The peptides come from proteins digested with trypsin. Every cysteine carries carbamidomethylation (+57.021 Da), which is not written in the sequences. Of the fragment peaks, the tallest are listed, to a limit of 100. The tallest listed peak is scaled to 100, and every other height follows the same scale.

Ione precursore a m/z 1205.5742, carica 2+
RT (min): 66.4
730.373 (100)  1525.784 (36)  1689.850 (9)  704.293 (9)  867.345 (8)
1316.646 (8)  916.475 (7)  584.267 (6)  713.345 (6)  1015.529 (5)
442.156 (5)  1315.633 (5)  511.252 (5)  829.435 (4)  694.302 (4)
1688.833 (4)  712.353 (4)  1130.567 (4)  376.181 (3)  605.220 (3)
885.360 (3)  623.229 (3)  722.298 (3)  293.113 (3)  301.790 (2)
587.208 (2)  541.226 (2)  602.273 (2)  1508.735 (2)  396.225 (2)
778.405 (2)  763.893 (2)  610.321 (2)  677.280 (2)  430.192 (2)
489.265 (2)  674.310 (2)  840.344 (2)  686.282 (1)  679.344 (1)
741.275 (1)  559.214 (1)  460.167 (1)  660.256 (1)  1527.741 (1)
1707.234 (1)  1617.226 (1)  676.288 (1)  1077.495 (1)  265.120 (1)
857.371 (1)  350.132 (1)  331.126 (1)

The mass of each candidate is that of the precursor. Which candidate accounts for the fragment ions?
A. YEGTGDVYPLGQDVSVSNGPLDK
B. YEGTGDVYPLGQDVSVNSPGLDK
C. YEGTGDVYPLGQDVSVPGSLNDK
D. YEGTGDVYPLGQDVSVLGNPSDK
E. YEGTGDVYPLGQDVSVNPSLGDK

The answer is C.

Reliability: 0.99
Marked peaks: 265.120 is a(2), 293.113 is b(2), 331.126 is internal-GTGD, 350.132 is b(3), 376.181 is y(3), 396.225 is internal-PLGQ, 430.192 is internal-QDVS, 489.265 is y(4), 511.252 is internal-PLGQD, 584.267 is internal-PGSLND, 605.220 is b(6)-H2O, 610.321 is internal-PLGQDV, 623.229 is b(6), 694.302 is a(7), 704.293 is b(7)-H2O, 712.353 is y(7)-H2O, 713.345 is y(7)-NH3, 722.298 is b(7), 730.373 is y(7), 829.435 is y(8), 857.371 is a(8), 867.345 is b(8)-H2O, 885.360 is b(8), 916.475 is y(9), 1015.529 is y(10), 1077.495 is b(10)-H2O, 1130.567 is y(11), 1315.633 is y(13), 1316.646 is y(13) iso1, 1525.784 is y(15), 1688.833 is y(16)